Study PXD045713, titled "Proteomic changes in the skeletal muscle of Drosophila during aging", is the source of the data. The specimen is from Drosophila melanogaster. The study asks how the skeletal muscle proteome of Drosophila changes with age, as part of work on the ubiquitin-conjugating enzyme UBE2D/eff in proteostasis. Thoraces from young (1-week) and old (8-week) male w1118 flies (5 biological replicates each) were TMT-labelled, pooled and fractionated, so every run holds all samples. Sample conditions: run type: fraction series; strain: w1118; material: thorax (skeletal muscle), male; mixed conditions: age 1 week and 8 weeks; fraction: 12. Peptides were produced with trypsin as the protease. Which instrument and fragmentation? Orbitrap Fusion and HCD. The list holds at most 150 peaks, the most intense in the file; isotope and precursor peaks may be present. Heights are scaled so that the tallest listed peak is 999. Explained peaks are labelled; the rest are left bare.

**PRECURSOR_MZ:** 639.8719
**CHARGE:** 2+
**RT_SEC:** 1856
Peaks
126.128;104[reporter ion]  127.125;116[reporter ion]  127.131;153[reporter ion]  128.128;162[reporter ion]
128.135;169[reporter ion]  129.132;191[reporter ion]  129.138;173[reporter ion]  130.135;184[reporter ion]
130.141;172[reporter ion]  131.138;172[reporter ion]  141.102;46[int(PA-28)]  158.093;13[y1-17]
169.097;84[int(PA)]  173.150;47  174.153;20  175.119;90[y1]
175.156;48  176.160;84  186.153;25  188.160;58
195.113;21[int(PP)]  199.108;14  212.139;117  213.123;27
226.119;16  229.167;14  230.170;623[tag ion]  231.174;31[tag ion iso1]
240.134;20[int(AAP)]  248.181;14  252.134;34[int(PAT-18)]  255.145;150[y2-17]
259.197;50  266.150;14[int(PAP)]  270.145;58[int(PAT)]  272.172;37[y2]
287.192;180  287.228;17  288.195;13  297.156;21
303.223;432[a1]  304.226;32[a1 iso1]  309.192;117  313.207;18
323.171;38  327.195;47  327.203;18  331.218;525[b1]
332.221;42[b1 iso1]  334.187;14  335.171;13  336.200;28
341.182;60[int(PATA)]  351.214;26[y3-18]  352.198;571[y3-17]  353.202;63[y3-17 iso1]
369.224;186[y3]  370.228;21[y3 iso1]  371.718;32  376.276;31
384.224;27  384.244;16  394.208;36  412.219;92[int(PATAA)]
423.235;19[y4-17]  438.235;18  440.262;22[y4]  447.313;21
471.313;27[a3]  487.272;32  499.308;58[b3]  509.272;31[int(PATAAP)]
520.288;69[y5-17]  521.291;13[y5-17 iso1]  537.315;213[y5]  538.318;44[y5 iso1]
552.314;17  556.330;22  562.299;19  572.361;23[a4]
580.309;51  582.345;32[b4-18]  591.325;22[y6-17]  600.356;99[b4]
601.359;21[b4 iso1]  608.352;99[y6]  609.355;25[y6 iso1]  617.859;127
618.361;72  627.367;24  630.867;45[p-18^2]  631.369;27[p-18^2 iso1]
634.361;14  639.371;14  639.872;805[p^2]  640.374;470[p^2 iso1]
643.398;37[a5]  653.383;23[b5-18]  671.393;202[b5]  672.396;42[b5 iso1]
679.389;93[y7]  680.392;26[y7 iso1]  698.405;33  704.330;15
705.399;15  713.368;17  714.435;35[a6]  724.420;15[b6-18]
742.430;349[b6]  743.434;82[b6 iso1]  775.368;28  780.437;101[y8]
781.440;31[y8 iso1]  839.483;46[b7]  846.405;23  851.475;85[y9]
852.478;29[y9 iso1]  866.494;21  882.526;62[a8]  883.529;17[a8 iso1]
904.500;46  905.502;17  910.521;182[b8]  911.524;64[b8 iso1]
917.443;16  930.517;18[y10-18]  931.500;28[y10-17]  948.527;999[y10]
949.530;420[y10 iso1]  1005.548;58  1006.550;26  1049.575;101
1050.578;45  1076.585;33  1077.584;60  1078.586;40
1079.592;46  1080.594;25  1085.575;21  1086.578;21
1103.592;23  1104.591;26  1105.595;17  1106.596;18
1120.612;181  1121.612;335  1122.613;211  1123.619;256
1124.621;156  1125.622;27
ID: [TMT6plex]-TPATAAPAPPR
ID confidence: 0.99
Competing matches: none
Molecular formula: C54[13C]4H96N15[15N]O16
Monoisotopic mass: 1277.7295 Da
Precursor error: -0.2 ppm
Intensity explained: 74%
Cleavages seen: 10 of 10
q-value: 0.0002
Precursor neutral mass: 1277.729 Da
Residues whose order the peaks leave open: none